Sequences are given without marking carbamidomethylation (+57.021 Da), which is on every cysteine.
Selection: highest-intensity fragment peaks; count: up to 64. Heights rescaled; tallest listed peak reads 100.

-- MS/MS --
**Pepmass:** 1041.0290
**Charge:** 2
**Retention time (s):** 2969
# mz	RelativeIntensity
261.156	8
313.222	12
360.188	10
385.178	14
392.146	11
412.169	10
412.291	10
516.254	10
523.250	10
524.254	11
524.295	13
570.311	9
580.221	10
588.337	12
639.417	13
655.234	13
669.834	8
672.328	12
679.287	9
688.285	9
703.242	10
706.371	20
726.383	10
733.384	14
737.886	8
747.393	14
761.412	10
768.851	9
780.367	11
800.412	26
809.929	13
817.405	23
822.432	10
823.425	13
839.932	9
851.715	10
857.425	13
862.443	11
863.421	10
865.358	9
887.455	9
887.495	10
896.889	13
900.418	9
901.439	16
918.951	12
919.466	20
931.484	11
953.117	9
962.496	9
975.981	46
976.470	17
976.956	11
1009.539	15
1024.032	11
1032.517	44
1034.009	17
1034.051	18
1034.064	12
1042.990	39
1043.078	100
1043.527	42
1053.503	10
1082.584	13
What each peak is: [(360.188, "y3 +NNI"), (523.250, "y4 +Y"), (313.222, "b3 +KAI"), (412.291, "b4 +V"), (639.417, "b6 +QV"), (1082.584, "b10"), (706.371, "b13^2 +TID"), (1032.517, "precursor-NH3^2")]
Rank 1: KAIVQVQEGETIDFYNNI
Posterior probability: 90%
Theoretical neutral mass: 2080.0477 Da
Precursor error: -2.0 ppm
Intensity explained: 13%
Bond coverage: 7 of 17
Protein match: Large ribosomal subunit protein uL23 (rplW, A0A1G5J825)
Protein positions: 79-96
Observed mass: 2080.043 Da
Order not fixed by the main ion series: K1-I3, Q5-V6, Q7-E10, T11-D13, N16-I18

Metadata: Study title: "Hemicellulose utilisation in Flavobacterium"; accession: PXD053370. Sample species: Flavobacterium sp. F52. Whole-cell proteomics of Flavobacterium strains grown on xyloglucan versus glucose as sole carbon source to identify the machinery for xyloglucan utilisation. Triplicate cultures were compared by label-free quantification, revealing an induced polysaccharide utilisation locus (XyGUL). Recorded for this sample: material: whole cells; medium: minimal A medium with glucose. Proteolysis was carried out with trypsin. Acquired on Orbitrap Fusion.